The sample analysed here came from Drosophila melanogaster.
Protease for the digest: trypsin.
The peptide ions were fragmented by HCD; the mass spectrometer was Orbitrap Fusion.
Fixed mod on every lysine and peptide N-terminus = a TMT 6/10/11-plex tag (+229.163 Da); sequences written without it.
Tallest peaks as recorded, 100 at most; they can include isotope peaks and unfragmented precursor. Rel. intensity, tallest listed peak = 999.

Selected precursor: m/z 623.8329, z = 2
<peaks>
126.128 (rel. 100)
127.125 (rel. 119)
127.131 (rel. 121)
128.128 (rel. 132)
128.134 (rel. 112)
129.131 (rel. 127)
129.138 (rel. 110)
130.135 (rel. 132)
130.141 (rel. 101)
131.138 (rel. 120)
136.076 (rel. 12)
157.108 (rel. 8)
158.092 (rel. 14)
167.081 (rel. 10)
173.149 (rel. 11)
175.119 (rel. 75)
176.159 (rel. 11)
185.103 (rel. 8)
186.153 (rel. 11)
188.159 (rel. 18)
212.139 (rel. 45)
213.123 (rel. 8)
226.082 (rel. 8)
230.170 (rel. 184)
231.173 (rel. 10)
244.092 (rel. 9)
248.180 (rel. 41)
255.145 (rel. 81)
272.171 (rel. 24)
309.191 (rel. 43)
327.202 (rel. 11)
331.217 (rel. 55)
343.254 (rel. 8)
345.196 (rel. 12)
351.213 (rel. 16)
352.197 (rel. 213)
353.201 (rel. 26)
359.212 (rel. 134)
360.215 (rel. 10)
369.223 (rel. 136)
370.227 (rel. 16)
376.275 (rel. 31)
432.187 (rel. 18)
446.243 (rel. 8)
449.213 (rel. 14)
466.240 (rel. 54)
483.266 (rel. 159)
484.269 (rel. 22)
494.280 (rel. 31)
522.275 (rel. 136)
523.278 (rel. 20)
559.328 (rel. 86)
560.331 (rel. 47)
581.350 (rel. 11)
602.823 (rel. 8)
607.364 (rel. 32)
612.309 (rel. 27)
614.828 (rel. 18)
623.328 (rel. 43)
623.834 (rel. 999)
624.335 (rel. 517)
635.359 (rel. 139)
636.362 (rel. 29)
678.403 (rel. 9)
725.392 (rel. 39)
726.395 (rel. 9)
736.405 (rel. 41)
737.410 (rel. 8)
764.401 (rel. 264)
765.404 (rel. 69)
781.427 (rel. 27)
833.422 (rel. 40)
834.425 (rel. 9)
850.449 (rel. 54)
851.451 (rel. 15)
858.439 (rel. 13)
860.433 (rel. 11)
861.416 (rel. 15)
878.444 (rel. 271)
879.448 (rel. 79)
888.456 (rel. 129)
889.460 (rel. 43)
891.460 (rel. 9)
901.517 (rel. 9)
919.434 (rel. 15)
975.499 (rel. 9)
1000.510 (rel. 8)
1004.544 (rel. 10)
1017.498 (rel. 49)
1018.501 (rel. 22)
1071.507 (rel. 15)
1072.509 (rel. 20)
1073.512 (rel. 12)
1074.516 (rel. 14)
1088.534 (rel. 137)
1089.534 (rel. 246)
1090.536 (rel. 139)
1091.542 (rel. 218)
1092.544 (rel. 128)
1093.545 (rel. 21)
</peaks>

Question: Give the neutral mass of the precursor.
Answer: Applying (m/z − 1.00728) × 2 yields 1245.651 Da.

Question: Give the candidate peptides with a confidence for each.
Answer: EYLENPPR, confident

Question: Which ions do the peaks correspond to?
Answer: 623.83 prec++, 624.34 prec++ isotope, 878.44 b5, 764.40 b4, 352.20 y3-NH3, 230.17 intact tag, 483.27 y4, 635.36 b3, 369.22 y3, 522.28 b2, 359.21 b1, 128.13 tag reporter, 130.14 tag reporter, 888.46 y7, 129.13 tag reporter, 127.13 tag reporter, 131.14 tag reporter, 127.13 tag reporter, 128.13 tag reporter, 129.14 tag reporter, 130.14 tag reporter, 126.13 tag reporter, 255.15 y2-NH3, 879.45 b5 isotope, 175.12 y1, 765.40 b4 isotope, 331.22 a1, 466.24 y4-NH3, 850.45 a5, 889.46 y7 isotope, 736.41 a4, 725.39 y6, 607.36 a3, 494.28 a2, 636.36 b3 isotope, 612.31 y5, 353.20 y3-NH3 isotope, 272.17 y2, 484.27 y4 isotope, 523.28 b2 isotope, 614.83 prec-H2O++, 351.21 y3-H2O, 370.23 y3 isotope, 851.45 a5 isotope, 861.42 b5-NH3, 158.09 y1-NH3, 136.08 imm. Y, 860.43 b5-H2O, 231.17 intact tag isotope, 360.22 b1 isotope, 244.09 int EN, 975.50 b6, 726.40 y6 isotope, 737.41 a4 isotope, 226.08 int EN-H2O, 157.11 y1-H2O

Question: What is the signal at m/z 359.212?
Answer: That's b1 at m/z 359.212, in other words the first residue (E), charge 1+.

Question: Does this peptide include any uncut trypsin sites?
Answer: Missed sites: 0.

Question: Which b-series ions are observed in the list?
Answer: b1, b2, b3, b4, b5 and b6.